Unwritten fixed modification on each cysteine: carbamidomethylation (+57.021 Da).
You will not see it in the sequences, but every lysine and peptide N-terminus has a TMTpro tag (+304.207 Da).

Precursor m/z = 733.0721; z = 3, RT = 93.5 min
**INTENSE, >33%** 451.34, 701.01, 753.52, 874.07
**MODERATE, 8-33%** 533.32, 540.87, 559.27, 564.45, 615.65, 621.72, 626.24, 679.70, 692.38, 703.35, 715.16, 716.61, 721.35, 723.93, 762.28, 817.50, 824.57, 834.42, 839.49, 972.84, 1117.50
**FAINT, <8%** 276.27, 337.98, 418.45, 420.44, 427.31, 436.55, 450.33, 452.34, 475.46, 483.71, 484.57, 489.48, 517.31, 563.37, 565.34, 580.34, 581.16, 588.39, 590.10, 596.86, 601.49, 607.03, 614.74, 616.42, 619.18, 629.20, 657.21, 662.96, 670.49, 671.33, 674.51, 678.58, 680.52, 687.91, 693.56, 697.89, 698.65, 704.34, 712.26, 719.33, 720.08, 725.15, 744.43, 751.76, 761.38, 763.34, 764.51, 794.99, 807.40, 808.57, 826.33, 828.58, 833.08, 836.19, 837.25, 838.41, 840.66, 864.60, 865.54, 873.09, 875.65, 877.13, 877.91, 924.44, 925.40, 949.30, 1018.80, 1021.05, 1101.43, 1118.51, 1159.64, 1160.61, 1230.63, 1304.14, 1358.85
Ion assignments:
y1 451.34
y1 isotope 452.34
b2 533.32
y6^2+ 540.87
b7^2+ 559.27
y2 564.45
y2 isotope 565.34
b8^2+ 615.65
y8^2+ 662.96
b9^2+ 679.70
y3 692.38
y3 isotope 693.56
b4 744.43
b10^2+ 753.52
b11^2+ 817.50
y4 839.49
y4 isotope 840.66
b12^2+ 874.07
b7 1117.50
b7 isotope 1118.51
b8 1230.63
ID: DIPNEN[Deamidated]ELQFQIK
Conf.: good
Close rivals: none
Elemental formula: C86[13C]14H159N19[15N]4O31; Error: +1.0 ppm; Matched intensity: 43%; Bonds covered: 9 of 12; Taxon: Homo sapiens; Neutral mass: 2196.194 Da

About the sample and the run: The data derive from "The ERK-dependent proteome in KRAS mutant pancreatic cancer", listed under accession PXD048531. The sample analysed here came from Homo sapiens. The study maps ERK-dependent protein and phosphosite changes in KRAS mutant pancreatic cancer cell lines treated with the selective ERK1/2 inhibitor SCH772984 or DMSO for 1 and 24 h. Each cell line forms one TMTpro 16-plex set (quadruplicates per condition and time), fractionated by high-pH reversed phase and analysed for global proteome and Fe-NTA/TiO2-enriched phosphoproteome. Urea lysis, reduction/alkylation, LysC/trypsin digestion, TMTpro 16-plex labelling, high-pH RP fractionation (24 proteome fractions; Fe-NTA then TiO2 phosphoenrichment), nanoLC C18 120 min on Orbitrap Fusion Lumos, SPS-MS3 for proteome, HCD MS2 for phosphoproteome. Cleavage enzyme: trypsin. Acquired on Orbitrap Fusion Lumos with CID. Fragment m/z values are accurate only to about 0.5.